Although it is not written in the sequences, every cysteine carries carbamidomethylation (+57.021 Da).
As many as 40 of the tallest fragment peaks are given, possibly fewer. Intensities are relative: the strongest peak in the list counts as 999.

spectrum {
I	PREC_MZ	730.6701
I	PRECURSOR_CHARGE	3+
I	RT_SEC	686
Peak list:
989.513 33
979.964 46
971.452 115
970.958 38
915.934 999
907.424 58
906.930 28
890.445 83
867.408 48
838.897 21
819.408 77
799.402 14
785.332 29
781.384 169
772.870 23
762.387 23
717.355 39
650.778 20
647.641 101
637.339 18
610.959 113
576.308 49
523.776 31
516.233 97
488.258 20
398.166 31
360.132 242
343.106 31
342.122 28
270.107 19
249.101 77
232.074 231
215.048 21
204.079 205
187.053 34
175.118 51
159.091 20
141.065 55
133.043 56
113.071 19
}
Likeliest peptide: CAQPGDQCQVAGWGTTAARR
Estimated confidence: very high, 99%
Runners-up: -
Modified residues: only the fixed ones
Monoisotopic mass: 2188.9855 Da
Precursor mass error: +1.4 ppm
Intensity explained: 79%
Backbone bonds with an ion: 10 of 19
Protein: Kallikrein-10 (KLK10, O43240)
Protein positions: 162-181
Taxon: Homo sapiens
Neutral mass: 2188.988 Da
Order not fixed by the main ion series: C1-A2, Q9-V10, G12-R19
Identified fragments: y1 = 175.12, y9 2+ = 488.26, y10 2+ = 523.78, y12 2+ = 637.34, y13 2+ = 717.36, y14 2+ = 781.38, y15 2+ = 838.90, y16 2+ = 867.41, y17 2+ = 915.93, y17 3+ = 610.96, y18 2+ = 979.96, b2 = 232.07, b3 = 360.13, y14-NH3 2+ = 772.87, y17-H2O 2+ = 906.93, y17-NH3 2+ = 907.42, y18-H2O 2+ = 970.96, y18-NH3 2+ = 971.45, b3-H2O = 342.12, b3-NH3 = 343.11, a1 = 133.04, a2 = 204.08, PGD internal = 270.11, QPGD internal = 398.17, imm W = 159.09

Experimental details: Origin (species): Homo sapiens. Development of a multiplex selected reaction monitoring assay for 15 human tissue kallikreins using synthetic heavy-labeled peptides. Performance was tested on several mass spectrometers and on seminal plasma, sweat and cervico-vaginal fluid. Protein digestion was performed with trypsin. Ion dissociation was performed by HCD.